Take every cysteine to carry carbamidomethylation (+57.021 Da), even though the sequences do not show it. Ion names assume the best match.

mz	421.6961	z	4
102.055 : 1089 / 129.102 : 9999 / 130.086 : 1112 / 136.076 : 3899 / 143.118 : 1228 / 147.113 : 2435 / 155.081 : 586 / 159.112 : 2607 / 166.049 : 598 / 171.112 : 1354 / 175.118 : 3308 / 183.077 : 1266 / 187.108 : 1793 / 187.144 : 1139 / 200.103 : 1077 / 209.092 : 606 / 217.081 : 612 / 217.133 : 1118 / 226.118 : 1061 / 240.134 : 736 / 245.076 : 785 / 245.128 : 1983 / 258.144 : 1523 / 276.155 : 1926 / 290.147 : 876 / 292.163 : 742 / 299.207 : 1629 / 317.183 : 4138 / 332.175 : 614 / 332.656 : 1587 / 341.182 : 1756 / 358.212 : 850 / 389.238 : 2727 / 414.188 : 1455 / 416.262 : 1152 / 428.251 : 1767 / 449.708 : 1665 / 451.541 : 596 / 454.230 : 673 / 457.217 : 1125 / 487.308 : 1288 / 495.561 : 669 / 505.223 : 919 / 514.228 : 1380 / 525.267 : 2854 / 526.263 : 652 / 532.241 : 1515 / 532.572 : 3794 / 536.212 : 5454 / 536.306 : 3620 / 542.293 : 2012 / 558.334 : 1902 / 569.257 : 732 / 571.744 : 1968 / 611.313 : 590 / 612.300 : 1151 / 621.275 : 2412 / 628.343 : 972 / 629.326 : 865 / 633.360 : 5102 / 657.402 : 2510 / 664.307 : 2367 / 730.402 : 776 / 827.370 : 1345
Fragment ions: 536.212: y4, 136.076: Imm-Y, 175.118: y1, 525.267: b5-NH3, 621.275: y10²⁺, 664.307: y5, 542.293: b5, 571.744: y9²⁺, 449.708: y7²⁺, 332.656: y5²⁺, 414.188: y6²⁺, 514.228: y8²⁺, 827.370: y6, 183.077: b2-NH3, 457.217: y11³⁺, 102.055: Imm-E, 200.103: b2, 505.223: y8-H2O²⁺, 290.147: y2, 495.561: y12³⁺
Proposed sequence: AQDKVDEAYKDMDR, probability 99%
Formula: C69H110N20O27S | Monoisotopic mass: 1682.7570 Da | Precursor mass error: -1.0 ppm | Backbone bonds with an ion: 11 of 13 | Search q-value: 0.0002 | From protein: Alpha-1,4 glucan phosphorylase (AXG93_4145s1050, A0A176WM91) | Position in protein: 898-911 | Species: Marchantia polymorpha | Observed mass: 1682.755 Da | Order not fixed by the main ion series: A1-Q2, D11-M12
Probably co-isolated: KAVENSPFLEK (3+), giving 147.113: y1, 276.155: y2, 299.207: b3, 389.238: y3, 428.251: b4, 536.306: y4, 629.326: b6, 633.360: y5

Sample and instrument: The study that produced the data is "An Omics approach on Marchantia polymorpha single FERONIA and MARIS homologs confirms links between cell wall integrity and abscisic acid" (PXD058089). In terms of species, the sample is from Marchantia polymorpha. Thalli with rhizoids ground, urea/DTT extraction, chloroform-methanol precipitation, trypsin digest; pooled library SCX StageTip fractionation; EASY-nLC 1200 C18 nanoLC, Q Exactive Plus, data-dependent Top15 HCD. The sample: run type: fraction series; material: thallus with rhizoids; pooled conditions: Tak-1, Tak-2, Mpfer-1, Mpmri-1; extract: strong cation exchange fractionation; fraction: SCX fraction 7. The digest was prepared with trypsin. Acquisition details: instrument Q Exactive Plus, fragmentation HCD.